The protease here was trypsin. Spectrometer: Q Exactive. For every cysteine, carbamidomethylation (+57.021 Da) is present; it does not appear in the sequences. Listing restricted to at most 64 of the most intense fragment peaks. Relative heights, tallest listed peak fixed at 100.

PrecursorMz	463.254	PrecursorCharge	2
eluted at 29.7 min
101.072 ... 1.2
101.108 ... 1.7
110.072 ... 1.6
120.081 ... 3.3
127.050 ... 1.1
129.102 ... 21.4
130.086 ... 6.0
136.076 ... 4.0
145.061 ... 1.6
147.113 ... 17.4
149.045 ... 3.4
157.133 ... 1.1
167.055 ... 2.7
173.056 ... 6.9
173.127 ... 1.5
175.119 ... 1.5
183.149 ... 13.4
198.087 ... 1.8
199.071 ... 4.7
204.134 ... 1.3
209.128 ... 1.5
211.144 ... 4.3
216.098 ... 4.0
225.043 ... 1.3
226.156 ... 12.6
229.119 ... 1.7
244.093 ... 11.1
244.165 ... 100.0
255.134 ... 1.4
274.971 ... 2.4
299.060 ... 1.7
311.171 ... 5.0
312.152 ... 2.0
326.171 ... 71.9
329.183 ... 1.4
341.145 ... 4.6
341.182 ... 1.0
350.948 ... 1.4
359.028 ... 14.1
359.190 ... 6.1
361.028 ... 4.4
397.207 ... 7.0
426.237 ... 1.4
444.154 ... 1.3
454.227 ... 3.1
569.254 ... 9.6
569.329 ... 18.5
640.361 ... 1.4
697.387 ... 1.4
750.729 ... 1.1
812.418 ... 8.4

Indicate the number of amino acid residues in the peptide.
It has 9 residues.

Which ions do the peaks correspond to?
[(244.17, "y2"), (326.17, "internal DLP"), (129.10, "y1-H2O"), (147.11, "y1"), (226.16, "y2-H2O"), (569.25, "b6"), (397.21, "internal ADLP"), (130.09, "y1-NH3"), (199.07, "b2"), (454.23, "b5"), (312.15, "b3"), (101.11, "immonium K"), (101.07, "immonium Q")]

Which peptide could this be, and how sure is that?
[-17.0265]-QSLAADLPK [very strong]

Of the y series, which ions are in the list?
y1 and y2.